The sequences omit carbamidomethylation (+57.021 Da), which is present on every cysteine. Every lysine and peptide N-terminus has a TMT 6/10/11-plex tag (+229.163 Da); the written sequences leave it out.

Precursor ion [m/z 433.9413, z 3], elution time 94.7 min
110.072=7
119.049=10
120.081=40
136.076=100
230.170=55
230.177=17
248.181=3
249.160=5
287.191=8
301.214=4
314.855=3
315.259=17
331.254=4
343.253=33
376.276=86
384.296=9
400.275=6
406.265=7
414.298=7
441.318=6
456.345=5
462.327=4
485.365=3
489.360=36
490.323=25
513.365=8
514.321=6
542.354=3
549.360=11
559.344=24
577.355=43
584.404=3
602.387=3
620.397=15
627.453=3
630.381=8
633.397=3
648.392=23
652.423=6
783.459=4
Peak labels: y1 (376.276), y2 (489.360), y3 (652.423), b1 (343.253), b2 (490.323), b3 (577.355), b4 (648.392), b3-H2O (559.344), b4-H2O (630.381), a1 (315.259), a2 (462.327), a3 (549.360), a4 (620.397), Imm-F (120.081), Imm-Y (136.076), cleaved tag (230.170)
Top hit: IFSAYIK - very high
Monoisotopic mass: 1298.8004 Da; Intensity explained: 79%; Backbone bonds with an ion: 6 of 6; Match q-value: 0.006; Protein match: Actin-related protein 2/3 complex subunit 1B (ARPC1B, O15143); Protein positions: 168-174; Protein's organism: Homo sapiens

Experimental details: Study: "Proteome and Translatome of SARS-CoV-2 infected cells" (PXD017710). The sample was sourced from Homo sapiens. Conditions of this sample: run type: fraction series; material: cells; fraction: 8. The peptides come from proteins digested with trypsin. Spectra from Q Exactive HF, fragmentation method HCD.